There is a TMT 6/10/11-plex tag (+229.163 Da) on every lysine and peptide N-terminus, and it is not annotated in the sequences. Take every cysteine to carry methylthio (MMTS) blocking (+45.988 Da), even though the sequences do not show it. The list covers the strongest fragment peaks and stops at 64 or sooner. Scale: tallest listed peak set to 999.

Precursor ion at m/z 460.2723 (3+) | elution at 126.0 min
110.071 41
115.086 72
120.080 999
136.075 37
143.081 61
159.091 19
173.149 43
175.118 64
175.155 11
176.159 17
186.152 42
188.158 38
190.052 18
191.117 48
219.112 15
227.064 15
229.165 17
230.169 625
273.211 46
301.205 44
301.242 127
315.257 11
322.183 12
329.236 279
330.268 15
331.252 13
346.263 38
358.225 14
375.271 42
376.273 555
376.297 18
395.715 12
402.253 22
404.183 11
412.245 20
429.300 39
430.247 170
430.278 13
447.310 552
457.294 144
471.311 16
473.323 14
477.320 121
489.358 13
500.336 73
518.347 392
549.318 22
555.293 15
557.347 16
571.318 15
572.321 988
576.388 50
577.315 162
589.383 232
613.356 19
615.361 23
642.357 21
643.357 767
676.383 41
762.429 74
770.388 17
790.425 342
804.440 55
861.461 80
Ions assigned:
internal AA-28	115.086
F immonium	120.080
internal AA	143.081
internal AF-28	191.117
internal AF	219.112
intact tag	230.169
a1	301.242
b1	329.236
y1	376.273
a2	429.300
y2	447.310
b2	457.294
y3-18	500.336
y3	518.347
b3-17	555.293
b3	572.321
y4	589.383
a4	615.361
b4	643.357
a5	762.429
b5	790.425
b6	861.461
Matches:
* VQDAFAAAK	99%
Mods: only the fixed ones; Theoretical neutral mass: 1377.8022 Da; Precursor error: -5.2 ppm; Intensity explained: 82%; Measured neutral mass: 1377.795 Da; Residues the ladder does not order: none

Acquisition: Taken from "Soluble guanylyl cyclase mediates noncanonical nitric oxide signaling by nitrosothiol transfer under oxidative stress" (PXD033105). Species listed for the study: Mus musculus and Rattus norvegicus. Proteins were digested with trypsin. Spectrometer: Q Exactive HF.